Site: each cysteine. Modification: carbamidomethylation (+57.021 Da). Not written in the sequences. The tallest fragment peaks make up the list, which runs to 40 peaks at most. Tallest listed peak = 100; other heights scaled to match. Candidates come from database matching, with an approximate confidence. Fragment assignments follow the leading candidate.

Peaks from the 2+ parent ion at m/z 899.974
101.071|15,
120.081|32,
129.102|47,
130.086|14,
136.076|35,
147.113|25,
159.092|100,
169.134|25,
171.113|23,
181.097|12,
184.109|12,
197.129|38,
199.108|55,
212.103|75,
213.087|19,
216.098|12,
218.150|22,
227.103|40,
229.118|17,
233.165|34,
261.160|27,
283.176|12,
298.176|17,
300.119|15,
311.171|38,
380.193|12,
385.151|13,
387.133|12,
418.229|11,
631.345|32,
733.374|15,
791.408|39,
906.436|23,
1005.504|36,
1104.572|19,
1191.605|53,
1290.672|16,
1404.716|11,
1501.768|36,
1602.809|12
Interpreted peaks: 791.41 y(6) | 906.44 y(7) +D | 1005.50 y(8) +V | 1104.57 y(9) +V | 1191.61 y(10) +S | 1290.67 y(11) +V | 1404.72 y(12) +N | 1501.77 y(13) +P | 1602.81 y(14) +T | 197.13 b(2) +VP | 298.18 b(3) +T | 169.13 a(2) | 311.17 int PNV
Match: VPTPNVSVVDLTCRLE, very strong
Modifications: only the fixed ones
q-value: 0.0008
Measured neutral mass: 1797.933 Da
Cleavage: one end was not made by the enzyme

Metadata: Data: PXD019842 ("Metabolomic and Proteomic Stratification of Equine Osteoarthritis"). Material from Equus caballus was analysed. Recorded for this sample: material: synovial fluid; extract: ProteoMiner depleted. Cleavage enzyme: trypsin. Measurements were performed with Q Exactive as the instrument.